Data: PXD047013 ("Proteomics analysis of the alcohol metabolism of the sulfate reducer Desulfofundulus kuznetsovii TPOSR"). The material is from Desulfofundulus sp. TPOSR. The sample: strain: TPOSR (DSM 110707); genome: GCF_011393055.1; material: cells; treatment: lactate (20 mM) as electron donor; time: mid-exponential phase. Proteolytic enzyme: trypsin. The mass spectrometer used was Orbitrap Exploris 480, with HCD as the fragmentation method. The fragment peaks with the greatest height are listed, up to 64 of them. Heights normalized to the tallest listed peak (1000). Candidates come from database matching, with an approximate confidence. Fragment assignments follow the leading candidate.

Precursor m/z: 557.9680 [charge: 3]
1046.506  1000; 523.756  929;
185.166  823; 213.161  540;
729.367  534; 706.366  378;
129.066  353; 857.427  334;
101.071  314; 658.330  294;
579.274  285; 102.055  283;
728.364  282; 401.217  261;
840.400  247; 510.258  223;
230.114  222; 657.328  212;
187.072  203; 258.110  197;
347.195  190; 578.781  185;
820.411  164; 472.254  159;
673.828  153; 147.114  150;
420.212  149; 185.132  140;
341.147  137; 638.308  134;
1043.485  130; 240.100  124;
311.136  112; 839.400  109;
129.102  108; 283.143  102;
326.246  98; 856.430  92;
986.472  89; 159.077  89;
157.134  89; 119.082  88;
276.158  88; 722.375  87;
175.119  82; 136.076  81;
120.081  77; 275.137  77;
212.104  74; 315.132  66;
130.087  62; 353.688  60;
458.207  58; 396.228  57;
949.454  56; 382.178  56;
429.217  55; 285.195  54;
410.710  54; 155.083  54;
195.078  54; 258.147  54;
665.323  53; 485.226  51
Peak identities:
101.071 → Imm-Q
102.055 → Imm-E
175.119 → y1
185.166 → a2
212.104 → int(NP)
213.161 → b2
230.114 → int(TQ)
326.246 → b3
341.147 → int(PEN)
353.688 → y6++
401.217 → y3
410.710 → y7++
472.254 → y4
523.756 → y9++
578.781 → y10-H2O++
579.274 → y10-NH3++
638.308 → y11++
673.828 → y12++
706.366 → y6
820.411 → y7
949.454 → y8
1046.506 → y9
Proposed sequence: LVLATQPENPHAPER
Assignment confidence: very high
Mass error: +4.9 ppm | Explained intensity: 53% | Protein: MoxR-like ATPase (SAMN02745219_00196, A0A1M6ALU6) | Measured neutral mass: 1670.882 Da | Stretches of unproven order: L1-V2, T5-Q6, P10-H11, P13-E14